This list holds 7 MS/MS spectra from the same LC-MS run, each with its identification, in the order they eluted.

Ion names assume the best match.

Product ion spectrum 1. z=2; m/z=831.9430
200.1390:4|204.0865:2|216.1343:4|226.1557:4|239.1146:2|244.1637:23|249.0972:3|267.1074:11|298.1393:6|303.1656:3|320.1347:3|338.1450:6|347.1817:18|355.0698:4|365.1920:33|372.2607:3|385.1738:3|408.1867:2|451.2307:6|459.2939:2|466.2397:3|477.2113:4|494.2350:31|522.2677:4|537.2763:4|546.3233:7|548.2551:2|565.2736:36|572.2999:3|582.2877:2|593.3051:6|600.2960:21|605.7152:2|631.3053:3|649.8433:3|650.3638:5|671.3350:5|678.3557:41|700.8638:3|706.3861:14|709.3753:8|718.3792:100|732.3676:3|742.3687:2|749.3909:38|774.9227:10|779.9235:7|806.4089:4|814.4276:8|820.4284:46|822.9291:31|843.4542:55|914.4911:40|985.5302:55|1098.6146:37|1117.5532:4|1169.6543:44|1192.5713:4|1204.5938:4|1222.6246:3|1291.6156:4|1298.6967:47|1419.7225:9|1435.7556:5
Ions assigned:
- y2, 244.1637
- y3, 372.2607
- y4, 459.2939
- y5, 546.3233
- y8, 843.4542
- y9, 914.4911
- y10, 985.5302
- y11, 1098.6146
- y12, 1169.6543
- y13, 1298.6967
- y13^2+, 649.8433
- y14, 1435.7556
- y14^2+, 718.3792
- y15^2+, 774.9227
- b3, 365.1920
- b4, 494.2350
- b5, 565.2736
- b6, 678.3557
- b7, 749.3909
- b8, 820.4284
- b11, 1117.5532
- b12, 1204.5938
- b13, 1291.6156
- b14, 1419.7225
- y2-H2O, 226.1557
- y14-H2O^2+, 709.3753
- b3-H2O, 347.1817
- b4-NH3, 477.2113
- b7-NH3, 732.3676
- a2, 200.1390
- a4, 466.2397
- a5, 537.2763
- a6, 650.3638
- parent-H2O^2+, 822.9291
- int(SK), 216.1343
- int(HE-CO), 239.1146
- int(HE-H2O), 249.0972
- int(HE), 267.1074
- int(PAE), 298.1393
- int(SSK), 303.1656
- int(HEA-H2O), 320.1347
- int(HEA), 338.1450
- int(PAES), 385.1738
- int(LHEA), 451.2307
- int(PAESSK), 600.2960
First choice: NLHEALAAPAESSKPK
P(correct): 99%

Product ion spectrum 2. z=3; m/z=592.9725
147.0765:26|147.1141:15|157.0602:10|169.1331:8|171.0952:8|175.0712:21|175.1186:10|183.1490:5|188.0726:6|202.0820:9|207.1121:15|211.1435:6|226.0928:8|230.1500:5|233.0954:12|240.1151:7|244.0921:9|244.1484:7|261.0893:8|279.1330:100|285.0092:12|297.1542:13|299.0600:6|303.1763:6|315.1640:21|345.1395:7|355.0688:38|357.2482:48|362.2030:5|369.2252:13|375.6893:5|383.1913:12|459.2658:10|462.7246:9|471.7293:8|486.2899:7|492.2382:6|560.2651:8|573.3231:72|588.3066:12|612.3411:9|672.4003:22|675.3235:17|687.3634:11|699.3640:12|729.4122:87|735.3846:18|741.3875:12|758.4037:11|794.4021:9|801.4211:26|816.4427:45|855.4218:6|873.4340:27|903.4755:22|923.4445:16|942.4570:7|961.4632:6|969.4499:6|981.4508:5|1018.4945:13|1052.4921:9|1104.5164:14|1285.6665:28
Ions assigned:
- y1, 147.1141
- y3, 357.2482
- y4, 486.2899
- y5, 573.3231
- y6, 672.4003
- y7, 729.4122
- y8, 816.4427
- y9, 903.4755
- y10, 1018.4945
- y13, 1285.6665
- y16^2+, 801.4211
- b2, 175.0712
- b6, 588.3066
- b7, 687.3634
- b8, 758.4037
- b9, 873.4340
- b12, 1104.5164
- b2-H2O, 157.0602
- b3-H2O, 244.0921
- b4-H2O, 345.1395
- b8-NH3, 741.3875
- b9-H2O, 855.4218
- b10-H2O, 942.4570
- b10-H2O^2+, 471.7293
- a2, 147.0765
- int(PL-CO), 183.1490
- int(PL), 211.1435
- int(TK), 230.1500
- int(PVAD), 383.1913
First choice: SSSTKPVADSSGVSEPLK selected as M+1
P(correct): 99%

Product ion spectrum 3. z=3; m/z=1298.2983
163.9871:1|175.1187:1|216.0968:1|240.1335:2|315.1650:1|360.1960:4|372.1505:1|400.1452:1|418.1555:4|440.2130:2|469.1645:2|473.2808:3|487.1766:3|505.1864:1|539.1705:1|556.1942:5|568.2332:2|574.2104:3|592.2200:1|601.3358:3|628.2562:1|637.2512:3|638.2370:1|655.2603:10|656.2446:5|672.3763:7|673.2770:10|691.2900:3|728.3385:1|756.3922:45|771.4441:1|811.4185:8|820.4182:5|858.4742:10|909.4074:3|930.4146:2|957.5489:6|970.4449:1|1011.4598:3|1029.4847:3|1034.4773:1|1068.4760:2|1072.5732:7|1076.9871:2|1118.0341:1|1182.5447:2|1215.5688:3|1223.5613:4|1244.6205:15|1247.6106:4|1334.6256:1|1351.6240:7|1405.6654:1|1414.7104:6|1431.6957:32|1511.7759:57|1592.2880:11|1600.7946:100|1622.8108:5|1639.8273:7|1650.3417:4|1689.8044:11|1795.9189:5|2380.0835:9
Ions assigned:
- y1, 175.1187
- y3, 360.1960
- y4, 473.2808
- y5, 601.3358
- y6, 672.3763
- y7, 771.4441
- y8, 858.4742
- y9, 957.5489
- y10, 1072.5732
- y12, 1244.6205
- y14, 1414.7104
- y15, 1511.7759
- y15^2+, 756.3922
- y16, 1639.8273
- y16^2+, 820.4182
- y18, 1795.9189
- y29^2+, 1431.6957
- y33^2+, 1600.7946
- y34^2+, 1650.3417
- b4, 418.1555
- b5, 505.1864
- b6, 592.2200
- b7, 691.2900
- b10, 930.4146
- b11, 1029.4847
- b23^2+, 1076.9871
- b25, 2380.0835
- y16-NH3, 1622.8108
- y16-H2O^2+, 811.4185
- y33-NH3^2+, 1592.2880
- b4-H2O, 400.1452
- b5-H2O, 487.1766
- b6-H2O, 574.2104
- b7-H2O, 673.2770
- b11-H2O, 1011.4598
- b23-NH3^2+, 1068.4760
- int(NT), 216.0968
- int(PAA), 240.1335
- int(VSAG), 315.1650
- int(PGLGD), 440.2130
First choice: DSNTSSVPAAVPSHSTGENVSAGVQPGLGDDVSVAQINAR selected as M+2
P(correct): 99%

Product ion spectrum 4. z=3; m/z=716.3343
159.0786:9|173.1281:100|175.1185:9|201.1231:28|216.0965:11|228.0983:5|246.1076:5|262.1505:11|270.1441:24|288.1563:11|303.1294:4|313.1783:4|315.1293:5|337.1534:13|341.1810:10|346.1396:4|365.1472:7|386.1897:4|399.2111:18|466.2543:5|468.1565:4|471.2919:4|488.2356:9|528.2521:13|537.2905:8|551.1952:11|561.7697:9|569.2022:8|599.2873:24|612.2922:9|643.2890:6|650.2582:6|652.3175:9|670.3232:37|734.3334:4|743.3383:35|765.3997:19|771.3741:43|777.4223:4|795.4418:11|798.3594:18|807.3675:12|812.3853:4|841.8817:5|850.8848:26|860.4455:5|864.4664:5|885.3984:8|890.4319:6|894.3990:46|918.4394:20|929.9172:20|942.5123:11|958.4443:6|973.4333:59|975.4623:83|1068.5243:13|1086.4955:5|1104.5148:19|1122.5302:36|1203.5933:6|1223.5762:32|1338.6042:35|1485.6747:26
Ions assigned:
- y1, 175.1185
- y2, 262.1505
- y3, 399.2111
- y4, 528.2521
- y5, 599.2873
- y6, 670.3232
- y7, 771.3741
- y7^2+, 386.1897
- y8, 918.4394
- y9, 975.4623
- y9^2+, 488.2356
- y10, 1122.5302
- y10^2+, 561.7697
- y11, 1223.5762
- y11^2+, 612.2922
- y12, 1338.6042
- y13, 1485.6747
- y13^2+, 743.3383
- y14^2+, 807.3675
- y15^2+, 850.8848
- y16^2+, 894.3990
- y17^2+, 929.9172
- y18^2+, 973.4333
- b2, 201.1231
- b3, 288.1563
- y6-H2O, 652.3175
- y9-NH3, 958.4443
- y10-H2O, 1104.5148
- y13-H2O^2+, 734.3334
- y14-H2O^2+, 798.3594
- y15-H2O^2+, 841.8817
- y16-H2O^2+, 885.3984
- b3-H2O, 270.1441
- b4-H2O, 341.1810
- a2, 173.1281
- int(SQ), 216.0965
- int(SAS-H2O), 228.0983
- int(SAS), 246.1076
- int(SSQ), 303.1294
First choice: SLSASSQFDTFGFTAAEHSR selected as M+1
P(correct): 99%

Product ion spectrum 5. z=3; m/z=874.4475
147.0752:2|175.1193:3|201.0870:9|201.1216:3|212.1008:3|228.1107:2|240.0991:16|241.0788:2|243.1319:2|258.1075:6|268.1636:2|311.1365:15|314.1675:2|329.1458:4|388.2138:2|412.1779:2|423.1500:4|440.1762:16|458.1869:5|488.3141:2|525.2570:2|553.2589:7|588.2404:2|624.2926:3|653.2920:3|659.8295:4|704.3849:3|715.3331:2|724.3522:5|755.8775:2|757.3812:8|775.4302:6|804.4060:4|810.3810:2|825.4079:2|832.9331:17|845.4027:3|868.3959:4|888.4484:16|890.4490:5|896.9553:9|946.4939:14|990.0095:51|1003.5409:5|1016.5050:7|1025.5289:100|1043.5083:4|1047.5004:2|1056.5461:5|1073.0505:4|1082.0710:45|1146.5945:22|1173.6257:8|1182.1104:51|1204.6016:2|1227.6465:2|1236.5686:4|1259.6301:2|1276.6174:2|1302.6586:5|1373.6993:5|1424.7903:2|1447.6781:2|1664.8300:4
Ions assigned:
- y1, 175.1193
- y4, 488.3141
- y6, 704.3849
- y7, 775.4302
- y7^2+, 388.2138
- y8, 890.4490
- y9, 1003.5409
- y11, 1173.6257
- y16, 1664.8300
- y16^2+, 832.9331
- y17^2+, 896.9553
- y18^2+, 946.4939
- y19^2+, 990.0095
- y20^2+, 1025.5289
- y21^2+, 1082.0710
- y22^2+, 1146.5945
- y23^2+, 1182.1104
- b2, 258.1075
- b3, 329.1458
- b4, 458.1869
- b12^2+, 624.2926
- b13^2+, 659.8295
- b14, 1447.6781
- b14^2+, 724.3522
- y17-NH3^2+, 888.4484
- y21-H2O^2+, 1073.0505
- b2-H2O, 240.0991
- b2-NH3, 241.0788
- b3-H2O, 311.1365
- b4-H2O, 440.1762
- b5-H2O, 553.2589
- b14-H2O^2+, 715.3331
- int(AE), 201.0870
- int(EI), 243.1319
- int(AEI), 314.1675
First choice: EQAEIASVQGPHAEGIIDASEVLTR selected as M+1
P(correct): 99%

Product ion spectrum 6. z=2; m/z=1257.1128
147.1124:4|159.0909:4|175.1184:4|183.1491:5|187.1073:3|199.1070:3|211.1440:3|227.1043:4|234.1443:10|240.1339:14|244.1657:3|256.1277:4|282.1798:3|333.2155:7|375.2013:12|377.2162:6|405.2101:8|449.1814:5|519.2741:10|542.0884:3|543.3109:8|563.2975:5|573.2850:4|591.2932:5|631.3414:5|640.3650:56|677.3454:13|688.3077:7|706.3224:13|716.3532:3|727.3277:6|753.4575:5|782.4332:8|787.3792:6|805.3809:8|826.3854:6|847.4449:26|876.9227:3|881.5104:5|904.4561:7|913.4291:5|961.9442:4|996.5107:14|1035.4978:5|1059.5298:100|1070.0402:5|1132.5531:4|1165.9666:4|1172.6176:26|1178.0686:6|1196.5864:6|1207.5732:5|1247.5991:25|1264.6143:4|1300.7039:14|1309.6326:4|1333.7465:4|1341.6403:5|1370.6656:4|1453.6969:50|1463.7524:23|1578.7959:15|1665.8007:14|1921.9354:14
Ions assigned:
- y1, 147.1124
- y2, 234.1443
- y3, 333.2155
- y5, 519.2741
- y7, 677.3454
- y9, 847.4449
- y11, 1059.5298
- y12, 1172.6176
- y13, 1300.7039
- y14, 1463.7524
- y15, 1578.7959
- y18, 1921.9354
- b4, 405.2101
- b5, 591.2932
- b6, 706.3224
- b7, 805.3809
- b12, 1453.6969
- b14, 1665.8007
- b17^2+, 961.9442
- b3-H2O, 240.1339
- b5-H2O, 573.2850
- b6-H2O, 688.3077
- b7-H2O, 787.3792
- a4, 377.2162
- a5, 563.2975
- parent-H2O^2+, 1247.5991
- int(IP-CO), 183.1491
- int(SV), 187.1073
- int(IP), 211.1440
- int(FWD), 449.1814
- W immonium, 159.0909
First choice: ASVFWDVEDYKIPDGLSAGEVSK selected as M+1
P(correct): 99%

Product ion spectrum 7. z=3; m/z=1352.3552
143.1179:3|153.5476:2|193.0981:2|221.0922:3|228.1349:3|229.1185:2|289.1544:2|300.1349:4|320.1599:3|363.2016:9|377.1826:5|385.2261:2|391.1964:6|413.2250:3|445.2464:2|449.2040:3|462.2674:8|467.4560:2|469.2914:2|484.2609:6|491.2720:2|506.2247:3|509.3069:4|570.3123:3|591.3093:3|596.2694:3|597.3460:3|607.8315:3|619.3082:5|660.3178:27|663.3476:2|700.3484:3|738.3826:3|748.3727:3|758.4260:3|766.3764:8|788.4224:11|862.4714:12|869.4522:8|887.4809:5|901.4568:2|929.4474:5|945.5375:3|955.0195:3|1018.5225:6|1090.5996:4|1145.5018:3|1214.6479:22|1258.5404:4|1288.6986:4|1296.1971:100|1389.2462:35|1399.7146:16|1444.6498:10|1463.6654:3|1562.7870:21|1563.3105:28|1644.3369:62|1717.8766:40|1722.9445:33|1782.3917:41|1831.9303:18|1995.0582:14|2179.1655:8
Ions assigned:
- y6, 660.3178
- y7, 788.4224
- y8, 887.4809
- y9, 1018.5225
- y11, 1214.6479
- y11^2+, 607.8315
- y13, 1399.7146
- y16, 1722.9445
- y19, 1995.0582
- y21, 2179.1655
- y25^2+, 1296.1971
- y27^2+, 1389.2462
- y30^2+, 1562.7870
- y31^2+, 1644.3369
- y32^2+, 1717.8766
- y33^2+, 1782.3917
- y34^2+, 1831.9303
- b3, 228.1349
- b4, 391.1964
- b6, 619.3082
- b7, 766.3764
- b8, 929.4474
- b10, 1145.5018
- y12-NH3^2+, 663.3476
- b7-H2O, 748.3727
- b11-H2O, 1258.5404
- b13-H2O, 1444.6498
- a2, 143.1179
- a4, 363.2016
- a6, 591.3093
- a7, 738.3826
- int(GY-CO), 193.0981
- int(GY), 221.0922
- int(VE), 229.1185
- int(PMA), 300.1349
- int(GYV), 320.1599
- int(GYVE), 449.2040
- int(PMAIA), 484.2609
- int(PLLGQ), 509.3069
- int(PMAIAL), 597.3460
First choice: GIGYVEFYDTMSVPMAIALSGQPLLGQPVMVKPSEAEK selected as M+2
P(correct): 90%

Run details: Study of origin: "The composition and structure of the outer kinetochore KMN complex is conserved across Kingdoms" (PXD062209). The sample was obtained from Arabidopsis thaliana. Affinity purification coupled to mass spectrometry in Arabidopsis cell suspension cultures was used to define the composition of the outer kinetochore KMN complex in plants. DSN1, CSM1 (N- and C-terminal GSrhino fusions) and KNL1 (N-terminal fusion) served as baits, each purified in triplicate. Interactors were filtered against a large control AP-MS dataset of non-related baits. The protein sample was treated with trypsin for digestion. MS/MS acquired on Q Exactive.